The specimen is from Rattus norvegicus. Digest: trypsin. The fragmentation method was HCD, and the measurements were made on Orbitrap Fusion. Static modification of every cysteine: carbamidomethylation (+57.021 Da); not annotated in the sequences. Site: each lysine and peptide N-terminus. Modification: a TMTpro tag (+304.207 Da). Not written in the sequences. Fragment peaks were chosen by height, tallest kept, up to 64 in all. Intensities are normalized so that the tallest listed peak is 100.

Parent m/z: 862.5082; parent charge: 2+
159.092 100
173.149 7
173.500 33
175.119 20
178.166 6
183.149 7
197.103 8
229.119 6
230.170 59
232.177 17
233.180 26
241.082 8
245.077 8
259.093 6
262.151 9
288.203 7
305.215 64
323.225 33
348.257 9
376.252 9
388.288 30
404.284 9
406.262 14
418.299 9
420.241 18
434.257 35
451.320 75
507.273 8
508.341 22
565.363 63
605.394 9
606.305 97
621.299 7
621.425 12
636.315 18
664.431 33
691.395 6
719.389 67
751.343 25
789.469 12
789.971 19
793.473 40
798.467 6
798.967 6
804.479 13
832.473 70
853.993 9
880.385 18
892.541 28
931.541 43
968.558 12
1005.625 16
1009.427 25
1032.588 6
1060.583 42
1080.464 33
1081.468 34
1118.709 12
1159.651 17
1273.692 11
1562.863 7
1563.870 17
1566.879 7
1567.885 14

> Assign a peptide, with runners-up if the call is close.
{"EGDLIVEVNK": "high"}

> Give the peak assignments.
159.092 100 unassigned
173.149 7 unassigned
173.500 33 unassigned
175.119 20 unassigned
178.166 6 unassigned
183.149 7 unassigned
197.103 8 unassigned
229.119 6 DL internal
230.170 59 unassigned
232.177 17 unassigned
233.180 26 unassigned
241.082 8 unassigned
245.077 8 unassigned
259.093 6 unassigned
262.151 9 unassigned
288.203 7 unassigned
305.215 64 intact tag
323.225 33 unassigned
348.257 9 unassigned
376.252 9 unassigned
388.288 30 unassigned
404.284 9 unassigned
406.262 14 a1
418.299 9 unassigned
420.241 18 unassigned
434.257 35 b1
451.320 75 y1
507.273 8 unassigned
508.341 22 unassigned
565.363 63 y2
605.394 9 unassigned
606.305 97 b3
621.299 7 unassigned
621.425 12 unassigned
636.315 18 unassigned
664.431 33 y3
691.395 6 a4
719.389 67 b4
751.343 25 unassigned
789.469 12 unassigned
789.971 19 unassigned
793.473 40 y4
798.467 6 unassigned
798.967 6 unassigned
804.479 13 a5
832.473 70 b5
853.993 9 precursor-NH3^2
880.385 18 unassigned
892.541 28 y5
931.541 43 b6
968.558 12 unassigned
1005.625 16 y6
1009.427 25 unassigned
1032.588 6 a7
1060.583 42 b7
1080.464 33 unassigned
1081.468 34 unassigned
1118.709 12 y7
1159.651 17 b8
1273.692 11 b9
1562.863 7 unassigned
1563.870 17 unassigned
1566.879 7 unassigned
1567.885 14 unassigned